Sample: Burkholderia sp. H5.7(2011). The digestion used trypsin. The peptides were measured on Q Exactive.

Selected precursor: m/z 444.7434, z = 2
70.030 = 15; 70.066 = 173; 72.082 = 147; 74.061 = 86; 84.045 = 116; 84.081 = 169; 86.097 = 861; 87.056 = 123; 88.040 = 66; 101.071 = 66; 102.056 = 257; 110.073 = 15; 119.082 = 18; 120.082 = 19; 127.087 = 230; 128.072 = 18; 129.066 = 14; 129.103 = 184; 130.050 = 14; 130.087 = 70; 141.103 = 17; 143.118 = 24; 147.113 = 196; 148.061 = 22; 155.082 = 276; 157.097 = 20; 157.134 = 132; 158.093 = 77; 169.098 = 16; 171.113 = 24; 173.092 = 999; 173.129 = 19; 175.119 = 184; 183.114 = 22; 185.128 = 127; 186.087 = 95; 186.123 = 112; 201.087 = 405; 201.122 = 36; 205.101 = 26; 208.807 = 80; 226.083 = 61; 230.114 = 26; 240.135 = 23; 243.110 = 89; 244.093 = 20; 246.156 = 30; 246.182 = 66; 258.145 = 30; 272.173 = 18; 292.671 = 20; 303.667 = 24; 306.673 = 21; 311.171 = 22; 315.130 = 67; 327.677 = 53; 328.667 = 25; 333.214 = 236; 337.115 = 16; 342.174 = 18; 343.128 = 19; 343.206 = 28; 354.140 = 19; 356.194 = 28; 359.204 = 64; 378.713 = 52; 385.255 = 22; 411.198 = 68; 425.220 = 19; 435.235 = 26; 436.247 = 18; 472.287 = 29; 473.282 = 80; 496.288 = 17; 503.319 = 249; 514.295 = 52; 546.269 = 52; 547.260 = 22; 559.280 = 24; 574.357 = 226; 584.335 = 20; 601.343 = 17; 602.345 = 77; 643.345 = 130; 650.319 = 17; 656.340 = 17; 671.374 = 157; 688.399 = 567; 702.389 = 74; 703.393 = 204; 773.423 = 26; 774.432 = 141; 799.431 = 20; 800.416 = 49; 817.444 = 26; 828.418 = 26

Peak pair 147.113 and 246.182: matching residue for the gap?
The peaks are 99.069 apart, matching valine (V) with residue mass 99.068.

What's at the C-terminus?
Lysine, i.e. K.

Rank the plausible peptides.
1. AENAGLSVK, probability 99%

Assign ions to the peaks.
147.113 y1; 246.182 y2; 333.214 y3; 503.319 y5; 574.357 y6; 688.399 y7; 817.444 y8; 201.087 b2; 315.130 b3; 129.103 y1-H2O; 130.087 y1-NH3; 671.374 y7-NH3; 799.431 y8-H2O; 800.416 y8-NH3; 173.092 a2; 101.071 int. AG-CO; 129.066 int. AG; 143.118 int. GL-CO; 158.093 int. NA-CO; 171.113 int. GL; 173.129 int. LS-CO; 183.114 int. LS-H2O; 186.087 int. NA; 201.122 int. LS; 226.083 int. EN-H2O; 240.135 int. GLS-H2O; 243.110 int. NAG; 244.093 int. EN; 258.145 int. GLS; 356.194 int. NAGL; 72.082 Imm-V; 84.045 Imm-E-H2O; 84.081 Imm-K-NH3; 86.097 Imm-L/I; 87.056 Imm-N; 102.056 Imm-E